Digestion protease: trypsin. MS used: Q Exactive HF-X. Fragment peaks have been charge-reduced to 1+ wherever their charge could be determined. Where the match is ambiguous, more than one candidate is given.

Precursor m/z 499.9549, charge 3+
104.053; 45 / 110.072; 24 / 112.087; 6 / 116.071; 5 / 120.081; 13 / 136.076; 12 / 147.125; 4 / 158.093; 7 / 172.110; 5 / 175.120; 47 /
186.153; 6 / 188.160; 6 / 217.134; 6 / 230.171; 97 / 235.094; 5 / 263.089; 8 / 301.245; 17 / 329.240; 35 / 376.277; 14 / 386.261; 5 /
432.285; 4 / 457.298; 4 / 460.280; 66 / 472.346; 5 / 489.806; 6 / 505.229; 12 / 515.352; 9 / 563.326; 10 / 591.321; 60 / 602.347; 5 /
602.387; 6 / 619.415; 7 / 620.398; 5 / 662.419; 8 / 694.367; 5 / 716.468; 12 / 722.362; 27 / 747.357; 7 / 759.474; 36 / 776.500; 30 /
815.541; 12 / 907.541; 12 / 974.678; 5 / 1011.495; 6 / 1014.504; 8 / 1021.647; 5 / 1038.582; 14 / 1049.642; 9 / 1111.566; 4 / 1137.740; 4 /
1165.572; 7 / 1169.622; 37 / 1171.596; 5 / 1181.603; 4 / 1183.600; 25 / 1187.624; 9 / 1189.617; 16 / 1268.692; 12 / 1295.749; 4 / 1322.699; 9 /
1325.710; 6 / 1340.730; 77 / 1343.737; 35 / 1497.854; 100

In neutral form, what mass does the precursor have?
1496.843 Da [(m/z − 1.00728) × 3].

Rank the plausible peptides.
- (tmt)-VMMMPFK(tmt)R | 99%

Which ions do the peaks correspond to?
y1 175.120; y4 776.500; y5 907.541; y6 1038.582; y7 1169.622; b1 329.240; b2 460.280; b3 591.321; b4 722.362; y1-NH3 158.093; y2-NH3 515.352; y3-NH3 662.419; y4-NH3 759.474; a1 301.245; a2 432.285; a3 563.326; a4 694.367; prec 1497.854; internal-MM-CO 235.094; internal-MM 263.089; internal-PFK(tmt) 602.387; imm(M) 104.053; imm(R-NH3) 112.087; imm(F) 120.081; cleaved tag 230.171

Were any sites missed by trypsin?
Uncut after K7; total 1.